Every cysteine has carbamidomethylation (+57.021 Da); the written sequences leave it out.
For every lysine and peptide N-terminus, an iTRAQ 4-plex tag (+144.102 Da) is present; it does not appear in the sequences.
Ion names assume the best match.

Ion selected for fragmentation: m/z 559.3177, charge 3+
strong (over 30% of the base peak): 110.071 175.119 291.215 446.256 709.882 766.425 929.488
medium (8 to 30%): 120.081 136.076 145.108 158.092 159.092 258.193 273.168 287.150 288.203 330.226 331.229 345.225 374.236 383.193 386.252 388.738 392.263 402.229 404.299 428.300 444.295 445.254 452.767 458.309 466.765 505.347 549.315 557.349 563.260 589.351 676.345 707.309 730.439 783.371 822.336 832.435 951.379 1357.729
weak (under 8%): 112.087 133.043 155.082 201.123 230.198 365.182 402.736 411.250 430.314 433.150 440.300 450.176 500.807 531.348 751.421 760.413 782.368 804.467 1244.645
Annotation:
y1 +R: 175.119
y3 +CD: 450.176
y4 +L: 563.260
y5 +L: 676.345
y7 +GV: 832.435
y8 +P: 929.488
y12^2: 709.882
b1 +L: 258.193
b2 +S: 345.225
b3 +V: 444.295
b5^2 +FR: 374.236
b8^2 +PGV: 500.807
b9^2 +L: 557.349
b12^2 +LCD: 751.421
y1-NH3: 158.092
y3-NH3: 433.150
b5-NH3: 730.439
a1: 230.198
imm R-NH3: 112.087
imm F: 120.081
imm C(cam): 133.043
whole tag: 145.108
Proposed peptide: LSVFRPGVLLCDR
Estimated probability: 99%
Other possibilities: n/a
Mods: only the fixed ones | Monoisotopic mass: 1674.9361 Da | Mass error: -2.9 ppm | Share of listed intensity explained: 38% | Bond coverage: 9 of 12

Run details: The sample originates from Mus musculus. Experimental condition: material: sperm; itraq mix: Cmtm4 knockout and wild type. The protease here was trypsin. Measured on Q Exactive.